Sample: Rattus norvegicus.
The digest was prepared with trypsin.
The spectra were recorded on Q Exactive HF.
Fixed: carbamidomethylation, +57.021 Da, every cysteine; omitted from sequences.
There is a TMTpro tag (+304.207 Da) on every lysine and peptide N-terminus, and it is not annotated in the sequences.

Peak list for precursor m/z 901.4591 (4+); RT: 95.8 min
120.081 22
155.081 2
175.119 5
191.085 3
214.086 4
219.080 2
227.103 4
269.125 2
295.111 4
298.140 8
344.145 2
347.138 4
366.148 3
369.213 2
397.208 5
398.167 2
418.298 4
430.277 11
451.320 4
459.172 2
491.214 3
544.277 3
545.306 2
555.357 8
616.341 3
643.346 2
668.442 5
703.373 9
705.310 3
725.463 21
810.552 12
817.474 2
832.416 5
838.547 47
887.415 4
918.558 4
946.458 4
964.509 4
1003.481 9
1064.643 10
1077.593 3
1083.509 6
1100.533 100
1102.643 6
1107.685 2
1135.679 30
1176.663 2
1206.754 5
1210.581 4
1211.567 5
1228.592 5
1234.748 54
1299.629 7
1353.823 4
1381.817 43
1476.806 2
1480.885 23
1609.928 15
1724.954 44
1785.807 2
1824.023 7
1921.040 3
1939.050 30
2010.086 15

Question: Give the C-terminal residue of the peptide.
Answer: R (arginine).

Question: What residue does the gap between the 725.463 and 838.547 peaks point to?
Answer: Gap of 113.084 observed, consistent with residue mass 113.084 for leucine or isoleucine (L/I).

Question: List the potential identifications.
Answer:
- LHLGIPEAVFVEDVDAFM(ox)AQPGNESADAALR (prob. 99%)

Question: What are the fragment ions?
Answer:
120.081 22 imm(F)
155.081 2 PG internal
175.119 5 y1
191.085 3 M(ox)A-CO internal
214.086 4 unassigned
219.080 2 M(ox)A internal
227.103 4 PE internal
269.125 2 PGN internal
295.111 4 FM(ox) internal
298.140 8 PEA internal
344.145 2 VED internal
347.138 4 M(ox)AQ internal
366.148 3 AFM(ox) internal
369.213 2 unassigned
397.208 5 GIPE internal
398.167 2 PGNE internal
418.298 4 b1
430.277 11 y4
451.320 4 unassigned
459.172 2 EDVD internal
491.214 3 FVED internal
544.277 3 PEAVF internal
545.306 2 y5
555.357 8 b2
616.341 3 y6
643.346 2 PEAVFV internal
668.442 5 b3
703.373 9 y7
705.310 3 unassigned
725.463 21 b4
810.552 12 a5
817.474 2 unassigned
832.416 5 y8
838.547 47 b5
887.415 4 unassigned
918.558 4 unassigned
946.458 4 y9
964.509 4 unassigned
1003.481 9 y10
1064.643 10 b7
1077.593 3 unassigned
1083.509 6 y11-NH3
1100.533 100 y11
1102.643 6 unassigned
1107.685 2 a8
1135.679 30 b8
1176.663 2 unassigned
1206.754 5 a9
1210.581 4 y12-H2O
1211.567 5 y12-NH3
1228.592 5 y12
1234.748 54 b9
1299.629 7 y13
1353.823 4 a10
1381.817 43 b10
1476.806 2 unassigned
1480.885 23 b11
1609.928 15 b12
1724.954 44 b13
1785.807 2 unassigned
1824.023 7 b14
1921.040 3 b15-H2O
1939.050 30 b15
2010.086 15 b16

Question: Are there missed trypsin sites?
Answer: Missed cleavages: none.

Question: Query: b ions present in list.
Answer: b1, b2, b3, b4, b5, b7, b8, b9, b10, b11, b12, b13, b14, b15 and b16.